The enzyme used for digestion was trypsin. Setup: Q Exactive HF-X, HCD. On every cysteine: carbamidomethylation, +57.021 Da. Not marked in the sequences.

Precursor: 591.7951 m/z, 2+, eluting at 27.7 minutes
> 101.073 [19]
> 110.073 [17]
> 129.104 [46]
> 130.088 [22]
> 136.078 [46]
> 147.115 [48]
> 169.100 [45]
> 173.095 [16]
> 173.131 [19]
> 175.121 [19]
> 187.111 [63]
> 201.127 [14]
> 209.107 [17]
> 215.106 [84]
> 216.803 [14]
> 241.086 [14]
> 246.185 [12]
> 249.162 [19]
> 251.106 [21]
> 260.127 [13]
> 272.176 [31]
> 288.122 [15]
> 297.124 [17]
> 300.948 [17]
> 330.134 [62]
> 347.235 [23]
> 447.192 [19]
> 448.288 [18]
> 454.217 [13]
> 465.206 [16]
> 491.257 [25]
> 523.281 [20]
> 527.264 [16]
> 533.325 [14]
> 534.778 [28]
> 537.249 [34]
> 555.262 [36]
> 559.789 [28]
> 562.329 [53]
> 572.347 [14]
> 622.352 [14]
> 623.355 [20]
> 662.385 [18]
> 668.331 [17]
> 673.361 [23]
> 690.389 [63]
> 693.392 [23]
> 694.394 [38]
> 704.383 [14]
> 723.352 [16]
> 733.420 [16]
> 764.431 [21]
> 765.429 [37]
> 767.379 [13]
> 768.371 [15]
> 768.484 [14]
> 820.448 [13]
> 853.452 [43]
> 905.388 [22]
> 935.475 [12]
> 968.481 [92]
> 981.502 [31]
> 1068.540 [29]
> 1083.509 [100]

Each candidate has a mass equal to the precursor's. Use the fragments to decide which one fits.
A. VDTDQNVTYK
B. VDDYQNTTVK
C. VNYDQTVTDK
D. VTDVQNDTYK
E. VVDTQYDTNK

VDDYQNTTVK, option B.

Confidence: high, 99%
Annotated peaks: y1 +K = 147.115 | y2 +V = 246.185 | y3 +T = 347.235 | y4 +T = 448.288 | y5 +N = 562.329 | y6 +Q = 690.389 | y7 +Y = 853.452 | y8 +D = 968.481 | y9 +D = 1083.509 | b2 +VD = 215.106 | b3 +D = 330.134 | y1-H2O = 129.104 | y1-NH3 = 130.088 | y6-NH3 = 673.361 | a2 = 187.111 | internal TV-CO = 173.131 | internal TV = 201.127 | imm(Q) = 101.073 | imm(Y) = 136.078